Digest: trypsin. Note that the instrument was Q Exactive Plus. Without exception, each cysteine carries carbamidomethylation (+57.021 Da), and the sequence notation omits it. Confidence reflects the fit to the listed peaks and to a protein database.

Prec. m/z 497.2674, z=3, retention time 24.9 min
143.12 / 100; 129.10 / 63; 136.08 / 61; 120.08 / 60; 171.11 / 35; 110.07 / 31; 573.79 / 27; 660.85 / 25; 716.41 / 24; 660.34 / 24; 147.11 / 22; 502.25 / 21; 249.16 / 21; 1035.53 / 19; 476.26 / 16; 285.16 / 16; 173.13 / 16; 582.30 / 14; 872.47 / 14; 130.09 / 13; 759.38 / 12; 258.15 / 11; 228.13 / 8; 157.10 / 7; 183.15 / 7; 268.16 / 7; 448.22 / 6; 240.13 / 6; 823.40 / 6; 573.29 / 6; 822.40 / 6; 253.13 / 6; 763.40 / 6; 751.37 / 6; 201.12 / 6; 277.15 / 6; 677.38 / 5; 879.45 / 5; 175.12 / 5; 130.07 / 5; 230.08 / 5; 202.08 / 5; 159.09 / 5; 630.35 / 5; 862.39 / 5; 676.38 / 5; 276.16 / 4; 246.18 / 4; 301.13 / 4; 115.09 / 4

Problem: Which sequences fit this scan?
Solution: GLGVQYIEKPEEK
Chance of being right: 0.99

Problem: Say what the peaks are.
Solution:
- 129.10: y1-18
- 130.09: y1-17
- 136.08: imm. Y
- 143.12: a2
- 147.11: y1
- 157.10: internal-GV
- 171.11: b2
- 228.13: b3
- 249.16: internal-YI-28
- 258.15: y2-18
- 276.16: y2
- 277.15: internal-YI
- 285.16: internal-GVQ
- 448.22: internal-GVQY
- 502.25: y4
- 573.29: y9-18^2+
- 573.79: y9-17^2+
- 582.30: y9^2+
- 630.35: y5
- 660.34: y11^2+
- 660.85: y11^2+ M+1
- 759.38: y6
- 872.47: y7
- 1035.53: y8

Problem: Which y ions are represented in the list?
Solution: y1, y2, y4, y5, y6, y7, y8, y9 and y11.

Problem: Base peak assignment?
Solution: Ion a2 is the peak at m/z 143.12: the first 2 residues (GL), charge 1+, minus CO.

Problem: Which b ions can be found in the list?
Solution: b2 and b3.

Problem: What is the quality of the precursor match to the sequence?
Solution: The theoretical value, m/z 497.2681, yields a relative error of -1.4 ppm.